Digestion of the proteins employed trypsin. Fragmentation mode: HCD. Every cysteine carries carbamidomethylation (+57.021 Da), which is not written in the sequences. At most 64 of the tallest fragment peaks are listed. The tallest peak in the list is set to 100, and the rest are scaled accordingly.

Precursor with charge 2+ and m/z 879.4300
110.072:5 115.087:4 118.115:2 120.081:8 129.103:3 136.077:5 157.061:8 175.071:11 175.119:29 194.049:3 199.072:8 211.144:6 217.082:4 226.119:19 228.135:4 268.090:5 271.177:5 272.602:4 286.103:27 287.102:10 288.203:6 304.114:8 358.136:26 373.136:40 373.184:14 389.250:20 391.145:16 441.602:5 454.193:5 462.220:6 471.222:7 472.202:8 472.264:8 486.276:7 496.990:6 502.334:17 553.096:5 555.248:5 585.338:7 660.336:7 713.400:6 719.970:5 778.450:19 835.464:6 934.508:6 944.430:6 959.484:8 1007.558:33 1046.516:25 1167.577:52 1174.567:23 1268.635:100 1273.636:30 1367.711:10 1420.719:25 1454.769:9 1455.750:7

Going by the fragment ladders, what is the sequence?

From precursor m/z 879.4300 and charge 2+, the neutral mass comes to 1756.845 Da.

y series, reading in from the C-terminus, initial value water plus a proton (19.018):
y1 175.119: +156.101 = R
y2 288.203: +113.084 = L/I
y3 389.250: +101.047 = T
y4 502.334: +113.084 = L/I
y6 778.450: +276.116 = a gap that fits E + F (order open)
y8 1007.558: +229.108 = a gap that fits Q + T (order open)
y9 1167.577: +160.019 = C(+57.02)
y10 1268.635: +101.058 = T
y11 1367.711: +99.076 = V
MH+ - last y ion: 390.14 = an unresolved gap

With a proton (1.007) as the starting point, the b ladder from the N-terminus reads:
b2 175.071: +174.064 = possibly S + S
b3 304.114: +129.043 = E
b4 391.145: +87.031 = S

Putting the steps together: (174.064 Da)ESVTC(229.108 Da)(276.116 Da)LTLR. This is not a full sequence. L stands for leucine or isoleucine, which have the same mass.

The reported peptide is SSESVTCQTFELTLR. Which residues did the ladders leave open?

SS accounts for the 174.064 gap (calc. 174.064).
QT accounts for the 229.108 gap (calc. 229.106).
FE accounts for the 276.116 gap (calc. 276.111).
The whole peptide comes to 1756.830 Da, against 1756.845 measured.

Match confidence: 90%
Marked peaks: Imm-F (120.081); b2-H2O (157.061); b2 (175.071); y1 (175.119); internal-SE-H2O (199.072); internal-SE (217.082); y2-NH3 (271.177); b3-H2O (286.103); y2 (288.203); b3 (304.114); b4-H2O (373.136); y3 (389.250); b4 (391.145); b5-H2O (472.202); y4 (502.334); y6 (778.450); y8 (1007.558); y9 (1167.577); y10 (1268.635); y11 (1367.711)